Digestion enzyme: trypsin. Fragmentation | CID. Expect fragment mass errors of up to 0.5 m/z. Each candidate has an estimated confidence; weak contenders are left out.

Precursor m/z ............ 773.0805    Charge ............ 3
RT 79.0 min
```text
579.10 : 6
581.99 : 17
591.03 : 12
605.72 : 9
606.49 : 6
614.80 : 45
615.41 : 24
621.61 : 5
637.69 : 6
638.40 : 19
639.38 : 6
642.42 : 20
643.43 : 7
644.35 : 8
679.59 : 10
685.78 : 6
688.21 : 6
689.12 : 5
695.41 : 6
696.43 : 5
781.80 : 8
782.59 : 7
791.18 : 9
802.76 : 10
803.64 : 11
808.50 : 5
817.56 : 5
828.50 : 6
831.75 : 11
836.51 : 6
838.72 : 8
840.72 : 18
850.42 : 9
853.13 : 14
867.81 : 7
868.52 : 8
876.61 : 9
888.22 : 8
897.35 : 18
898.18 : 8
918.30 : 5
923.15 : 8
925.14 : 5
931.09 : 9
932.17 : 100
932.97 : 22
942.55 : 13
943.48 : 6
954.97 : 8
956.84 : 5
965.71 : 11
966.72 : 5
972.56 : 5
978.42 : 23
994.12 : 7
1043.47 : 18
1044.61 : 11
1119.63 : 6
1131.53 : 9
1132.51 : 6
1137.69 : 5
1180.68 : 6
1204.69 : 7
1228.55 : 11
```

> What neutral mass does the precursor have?
Using (m/z − 1.00728) × 3, the mass is 2316.220 Da.

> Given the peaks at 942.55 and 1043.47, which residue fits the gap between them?
Difference 100.92, in line with threonine (T) (residue mass 101.05).

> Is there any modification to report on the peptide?
Nope.

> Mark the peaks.
642.42  y6
828.50  y8 +DA
942.55  y9 +N
1043.47  y10 +T
1180.68  y11 +H
591.03  y11++
791.18  y15++
840.72  y16++ +V
897.35  y17++ +L
965.71  y18++ +H
994.12  y19++ +G
836.51  b9
1137.69  b12 +STL
838.72  b17++
695.41  y7-H2O
581.99  y11-H2O++
679.59  b14-H2O++
644.35  y18+++ or b20+++
643.43  y6 isotope
943.48  y9 isotope

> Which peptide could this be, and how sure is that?
AASTGHLVVSTLHTNDAPGTVIR, 99%